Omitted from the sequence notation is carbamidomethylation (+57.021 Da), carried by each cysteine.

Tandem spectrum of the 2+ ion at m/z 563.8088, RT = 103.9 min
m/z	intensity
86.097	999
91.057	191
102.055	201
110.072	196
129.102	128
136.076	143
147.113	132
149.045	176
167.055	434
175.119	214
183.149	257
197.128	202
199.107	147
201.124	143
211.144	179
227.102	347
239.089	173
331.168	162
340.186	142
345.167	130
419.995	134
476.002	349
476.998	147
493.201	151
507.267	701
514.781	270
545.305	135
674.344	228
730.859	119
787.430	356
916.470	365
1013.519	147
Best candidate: LPELEQLER - 99%
Molecular formula: C49H83N13O17
Calculated monoisotopic mass: 1125.6030 Da
Matched intensity: 57%
Backbone bonds with an ion: 6 of 8
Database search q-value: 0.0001
From protein: U3 small nucleolar RNA-associated protein 6 homolog (UTP6, Q9NYH9)
Location: 13-21
Species: Homo sapiens
Residues the ladder does not order: Q6-E8
Ions assigned:
m/z 86.10: immonium L/I
m/z 507.27: y8++
m/z 916.47: y7
m/z 787.43: y6
m/z 227.10: internal PE
m/z 183.15: a2
m/z 674.34: y5
m/z 175.12: y1
m/z 102.06: immonium E
m/z 211.14: b2
m/z 199.11: internal PE-CO
m/z 1013.52: y8
m/z 340.19: b3
m/z 545.31: y4

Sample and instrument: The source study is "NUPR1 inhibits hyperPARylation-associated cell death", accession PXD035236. Source organism: Homo sapiens. Conditions of this sample: strain: MiaPaCa-2; material: cell lysate immunoprecipitate; genotype: GFP-NUPR1 overexpression; treatment: glucose starvation; time: 24 h; extract: anti-GFP immunoprecipitation (GFP-Trap). The protease here was trypsin. Data were collected with HCD fragmentation on Q Exactive Plus.